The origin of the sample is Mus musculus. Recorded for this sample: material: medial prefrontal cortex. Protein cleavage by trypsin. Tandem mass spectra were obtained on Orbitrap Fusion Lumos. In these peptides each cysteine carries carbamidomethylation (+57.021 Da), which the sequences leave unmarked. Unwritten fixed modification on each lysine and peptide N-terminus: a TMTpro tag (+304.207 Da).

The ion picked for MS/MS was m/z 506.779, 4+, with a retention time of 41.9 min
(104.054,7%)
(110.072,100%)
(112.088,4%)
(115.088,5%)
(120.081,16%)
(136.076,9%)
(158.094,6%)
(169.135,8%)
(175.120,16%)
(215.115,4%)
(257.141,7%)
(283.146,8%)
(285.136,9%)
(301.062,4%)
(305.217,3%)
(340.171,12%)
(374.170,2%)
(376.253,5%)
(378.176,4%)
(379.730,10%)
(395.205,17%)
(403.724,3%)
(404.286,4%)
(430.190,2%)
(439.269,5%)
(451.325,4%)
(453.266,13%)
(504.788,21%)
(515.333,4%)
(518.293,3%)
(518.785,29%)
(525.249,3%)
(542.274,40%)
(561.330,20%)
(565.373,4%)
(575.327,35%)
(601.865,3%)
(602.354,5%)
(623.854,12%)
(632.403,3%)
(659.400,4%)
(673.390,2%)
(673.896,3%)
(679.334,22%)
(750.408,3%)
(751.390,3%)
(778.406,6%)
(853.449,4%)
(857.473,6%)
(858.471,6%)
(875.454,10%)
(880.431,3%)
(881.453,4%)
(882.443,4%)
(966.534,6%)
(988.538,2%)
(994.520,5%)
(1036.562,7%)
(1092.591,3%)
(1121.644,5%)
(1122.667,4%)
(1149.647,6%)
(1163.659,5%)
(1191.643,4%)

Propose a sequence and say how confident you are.
ARPEFMLPVHFYGR
Confidence: 99%

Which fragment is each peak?
y1 = 175.120; y3 = 395.205; y4 = 542.274; y5 = 679.334; y5++ = 340.171; y6 = 778.406; y7 = 875.454; y8 = 988.538; b1 = 376.253; b4++ = 379.730; b5++ = 453.266; b6 = 1036.562; b6++ = 518.785; b7 = 1149.647; b7++ = 575.327; b8++ = 623.854; b9++ = 673.390; y1-NH3 = 158.094; y2-NH3 = 215.115; y3-NH3 = 378.176; y4-NH3 = 525.249; b2-NH3 = 515.333; HF-CO internal = 257.141; HF internal = 285.136; PEF internal = 374.170; imm. M = 104.054; imm. H = 110.072; imm. R-NH3 = 112.088; imm. F = 120.081; imm. Y = 136.076; tag ion = 305.217; b9++ M+1 = 673.896

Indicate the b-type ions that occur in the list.
b1, b4, b5, b6, b7, b8 and b9.